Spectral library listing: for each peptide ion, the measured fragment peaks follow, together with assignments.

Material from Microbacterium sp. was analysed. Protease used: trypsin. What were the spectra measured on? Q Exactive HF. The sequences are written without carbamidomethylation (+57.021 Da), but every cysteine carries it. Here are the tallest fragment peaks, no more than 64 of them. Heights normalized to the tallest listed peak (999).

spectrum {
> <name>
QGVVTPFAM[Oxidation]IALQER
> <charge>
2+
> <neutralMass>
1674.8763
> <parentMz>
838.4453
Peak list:
'120.081': 110 (F immonium),
'129.102': 98 (internal GV-CO),
'136.076': 42,
'157.097': 26 (internal GV),
'158.092': 46 (a2),
'168.076': 187 (b2-H2O),
'169.061': 43 (b2-NH3),
'175.118': 193 (y1),
'183.113': 151 (internal VT-H2O),
'186.087': 327 (b2),
'201.123': 181 (internal VT),
'217.133': 37 (internal PF-CO),
'230.113': 97,
'240.134': 86,
'245.127': 31 (internal PF),
'256.166': 83 (internal GVV),
'257.160': 116 (a3),
'267.145': 173 (b3-H2O),
'268.129': 251 (b3-NH3),
'272.171': 25,
'282.181': 32,
'283.143': 40,
'285.155': 903 (b3),
'287.135': 77 (y2-NH3),
'304.162': 28 (y2),
'316.165': 38 (internal PFA),
'338.217': 37,
'339.202': 207,
'356.229': 33 (a4),
'357.211': 31 (internal GVVT),
'358.209': 38,
'366.212': 132 (b4-H2O),
'367.197': 104 (b4-NH3),
'368.192': 73,
'384.224': 108 (b4),
'386.203': 130,
'432.220': 82 (y3),
'449.249': 127,
'450.234': 108,
'463.197': 30 (internal PFAM[Oxidation]),
'467.259': 92 (b5-H2O),
'468.245': 179 (b5-NH3),
'485.269': 30 (b5),
'545.299': 46 (y4),
'616.339': 100 (y5),
'729.422': 46 (y6),
'797.452': 29,
'812.461': 67 (y7-CH4SO),
'876.455': 35 (y7),
'883.502': 36 (y8-CH4SO),
'907.424': 34,
'947.497': 99 (y8),
'1020.512': 25,
'1030.576': 33,
'1094.565': 73 (y9),
'1127.619': 999 (y10-CH4SO),
'1184.632': 34,
'1191.618': 984 (y10),
'1228.664': 329 (y11-CH4SO),
'1248.609': 25,
'1292.669': 349 (y11),
'1327.743': 200 (y12-CH4SO),
'1391.734': 152 (y12),
'1569.092': 26
}
How sure: 0.99

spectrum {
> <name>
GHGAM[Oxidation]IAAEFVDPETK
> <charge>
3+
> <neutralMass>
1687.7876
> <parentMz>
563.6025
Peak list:
'120.081': 773 (F immonium),
'129.066': 65 (internal GA),
'129.102': 97 (y1-H2O),
'130.086': 19 (y1-NH3),
'136.076': 115,
'143.081': 23 (internal AA),
'147.113': 65 (y1),
'157.097': 24,
'167.080': 70,
'173.092': 52 (internal AE-CO),
'173.128': 184,
'175.119': 140,
'178.061': 21,
'185.092': 74 (internal DP-CO),
'187.106': 21 (internal VD-CO),
'195.089': 68 (b2),
'199.107': 46 (internal PE-CO),
'201.087': 128 (internal AE),
'201.123': 74,
'213.087': 21 (internal DP),
'215.102': 25 (internal VD),
'219.149': 125 (internal FV-CO),
'227.102': 102 (internal PE),
'230.149': 50 (y2-H2O),
'231.113': 24,
'240.097': 106,
'247.145': 40 (internal FV),
'248.160': 346 (y2),
'249.123': 22,
'257.124': 19,
'258.109': 37,
'278.139': 21,
'280.164': 37,
'323.146': 49 (b4),
'328.150': 100 (internal PET),
'342.127': 19 (internal DPE),
'359.191': 22 (y3-H2O),
'362.171': 23 (internal FVD),
'377.205': 23 (y3),
'406.182': 64 (b5-CH4SO),
'456.242': 75 (y4-H2O),
'470.180': 281 (b5),
'474.255': 999 (y4),
'519.267': 59 (b6-CH4SO),
'541.219': 41,
'555.271': 62 (a6),
'583.265': 328 (b6),
'589.282': 202 (y5),
'590.296': 71,
'612.256': 17,
'626.309': 21 (a7),
'654.300': 145 (b7),
'661.347': 42,
'688.351': 203 (y6),
'725.341': 109 (b8),
'790.386': 57 (b9-CH4SO),
'835.420': 218 (y7),
'836.407': 54,
'854.382': 168 (b9),
'946.446': 21 (y8-H2O),
'964.462': 92 (y8),
'1001.452': 40 (b10),
'1035.497': 160 (y9),
'1195.698': 19
}
How sure: 0.99

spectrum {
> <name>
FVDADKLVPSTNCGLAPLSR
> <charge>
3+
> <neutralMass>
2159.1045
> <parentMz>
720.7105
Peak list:
'175.119': 228 (y1),
'183.149': 57,
'201.087': 69,
'219.150': 999 (a2),
'247.144': 272 (b2),
'262.152': 82 (y2),
'268.128': 88,
'362.172': 166 (b3),
'400.187': 68,
'472.288': 874 (y4),
'543.332': 595 (y5),
'642.345': 245,
'656.408': 301 (y6),
'713.433': 742 (y7),
'789.413': 203 (b7),
'873.466': 268 (y8),
'874.458': 205,
'888.478': 401 (b8),
'987.500': 88 (y9),
'1179.550': 68,
'1272.634': 267 (y12),
'1273.660': 99
}
How sure: 0.99

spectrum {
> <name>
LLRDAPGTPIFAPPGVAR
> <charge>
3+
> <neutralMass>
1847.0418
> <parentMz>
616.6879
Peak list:
'129.103': 179,
'130.086': 32,
'136.076': 79,
'136.100': 21,
'141.102': 40 (internal AP-CO),
'147.113': 45,
'155.082': 70 (internal PG),
'159.092': 142,
'169.097': 31 (internal AP),
'171.113': 40 (internal VA),
'173.129': 78,
'175.119': 312 (y1),
'183.149': 646 (internal PI-CO),
'191.118': 40 (internal FA-CO),
'199.181': 42 (a2),
'201.124': 41,
'211.144': 290 (internal PI),
'213.147': 26,
'219.113': 38 (internal FA),
'227.176': 32 (b2),
'248.162': 26,
'254.149': 27 (internal PGV),
'256.128': 25 (internal PGT),
'298.155': 26,
'298.680': 71 (y6^2),
'315.182': 22,
'351.204': 32 (internal PPGV),
'358.212': 108 (internal PIF),
'359.203': 503,
'402.247': 40 (y4),
'429.255': 30,
'439.265': 31,
'440.248': 26,
'482.275': 29 (y5-NH3),
'499.298': 311 (y5),
'536.323': 32,
'569.342': 75 (b5),
'578.341': 38,
'579.328': 92 (y6-NH3),
'596.352': 999 (y6),
'667.390': 393 (y7),
'690.419': 124,
'723.416': 40 (b7),
'725.416': 28,
'780.437': 263,
'796.467': 163 (a8),
'806.456': 270 (b8-H2O),
'814.456': 611 (y8),
'824.463': 435 (b8),
'874.476': 311,
'927.547': 116 (y9),
'1006.597': 92,
'1024.600': 44 (y10),
'1034.591': 163 (b10),
'1224.716': 43,
'1253.738': 38
}
How sure: 0.99